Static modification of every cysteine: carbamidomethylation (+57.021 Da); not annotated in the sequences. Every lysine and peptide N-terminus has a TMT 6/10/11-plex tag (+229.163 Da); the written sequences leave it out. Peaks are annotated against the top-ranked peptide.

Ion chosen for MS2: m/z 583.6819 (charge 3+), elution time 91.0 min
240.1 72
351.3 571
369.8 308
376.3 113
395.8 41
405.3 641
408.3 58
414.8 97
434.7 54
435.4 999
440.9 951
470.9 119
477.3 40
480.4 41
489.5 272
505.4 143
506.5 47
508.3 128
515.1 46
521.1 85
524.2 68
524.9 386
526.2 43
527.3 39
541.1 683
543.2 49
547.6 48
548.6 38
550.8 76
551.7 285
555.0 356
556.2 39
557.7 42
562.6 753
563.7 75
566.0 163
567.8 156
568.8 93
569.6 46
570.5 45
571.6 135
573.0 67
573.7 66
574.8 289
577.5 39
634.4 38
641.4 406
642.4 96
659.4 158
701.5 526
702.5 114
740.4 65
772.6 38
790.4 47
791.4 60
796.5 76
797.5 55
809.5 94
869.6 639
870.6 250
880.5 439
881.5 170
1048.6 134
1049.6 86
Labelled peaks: y1 376.3, y2 505.4, y4 701.5, y4 2+ 351.3, y5 772.6, y6 869.6, y6 2+ 435.4, y7 2+ 470.9, y9 2+ 555.0, b5 641.4, b6 2+ 369.8, b7 809.5, b7 2+ 405.3, b8 880.5, b8 2+ 440.9, b9 2+ 489.5, b10 1048.6, b10 2+ 524.9, b9-H2O 2+ 480.4, b5 isotope 642.4, y4 isotope 702.5, y6 isotope 870.6, b8 isotope 881.5, b10 isotope 1049.6
Suggested sequence: TAPAAPAAPAPVEK (confident)
Calculated monoisotopic mass: 1748.0238 Da
Precursor error: +0.0 ppm
Bond coverage: 8 of 13
Protein match: Histone H1.3 (H1-3, P43277)
Observed mass: 1748.024 Da

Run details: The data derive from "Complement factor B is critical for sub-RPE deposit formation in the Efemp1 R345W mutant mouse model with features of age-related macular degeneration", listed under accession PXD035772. Sample organism: Mus musculus. Digestion enzyme: trypsin. Note that the data were acquired on Orbitrap Fusion Lumos with CID fragmentation. Low-resolution MS/MS; allow 0.5 m/z on fragment masses.